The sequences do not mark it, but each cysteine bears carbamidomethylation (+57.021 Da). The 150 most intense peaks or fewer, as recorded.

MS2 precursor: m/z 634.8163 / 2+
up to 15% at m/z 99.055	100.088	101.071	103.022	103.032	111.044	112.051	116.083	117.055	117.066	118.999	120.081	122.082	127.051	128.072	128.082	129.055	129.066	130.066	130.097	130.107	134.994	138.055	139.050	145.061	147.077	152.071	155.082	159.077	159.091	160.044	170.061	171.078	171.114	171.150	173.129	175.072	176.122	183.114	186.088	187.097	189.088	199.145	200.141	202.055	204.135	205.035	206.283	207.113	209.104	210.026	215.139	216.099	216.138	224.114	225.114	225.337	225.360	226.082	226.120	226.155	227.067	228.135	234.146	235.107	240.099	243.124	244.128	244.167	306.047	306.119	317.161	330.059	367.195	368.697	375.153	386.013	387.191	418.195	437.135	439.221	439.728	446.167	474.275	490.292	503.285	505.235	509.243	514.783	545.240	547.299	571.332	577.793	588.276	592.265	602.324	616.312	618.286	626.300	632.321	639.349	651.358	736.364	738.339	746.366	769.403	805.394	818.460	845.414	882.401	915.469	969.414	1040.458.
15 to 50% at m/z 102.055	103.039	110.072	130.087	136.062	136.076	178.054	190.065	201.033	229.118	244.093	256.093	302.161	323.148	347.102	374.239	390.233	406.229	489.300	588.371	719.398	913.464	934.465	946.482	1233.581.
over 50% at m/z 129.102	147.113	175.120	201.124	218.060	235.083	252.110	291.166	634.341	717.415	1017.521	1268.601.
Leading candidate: NHASINEENLK [0.99]
Mods: none | Elemental formula: C52H85N17O20 | Monoisotopic mass: 1267.6157 Da | Precursor error: +1.9 ppm | Matched intensity: 25% | Bonds covered: 8 of 10 | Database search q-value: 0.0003 | Protein: Putative zinc metalloproteinase YIL108W (YIL108W, P40483) | Protein's organism: Saccharomyces cerevisiae | Order taken from the database: S4-I5, N9-L10
Annotated peaks:
imm(E) 102.06
imm(H) 110.07
y1-H2O 129.10
y1-NH3 130.09
y1 147.11
a2 224.11
b2-NH3 235.08
b2 252.11
b3-NH3 306.12
b3 323.15
y3 374.24
y4 503.29
y10++ 577.79
prec-NH3++ 626.30
y5 632.32
y6 746.37
y8 946.48
y9 1017.52

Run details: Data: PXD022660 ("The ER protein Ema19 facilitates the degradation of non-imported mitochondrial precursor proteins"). Species in the dataset: Chlamydomonas reinhardtii and Saccharomyces cerevisiae. The study asks how the ER membrane protein Ema19 affects the fate of mitochondrial precursor proteins that fail to be imported in yeast. Experimental condition: material: cell lysate; medium: full medium with 2% glucose; extract: GFP-Trap co-immunoprecipitation, on-bead tryptic digest. The peptides result from digestion with trypsin. Instrument used: Q Exactive HF. Peaks come from MaxQuant's processed lists, in which most multiply charged fragments are given as 1+.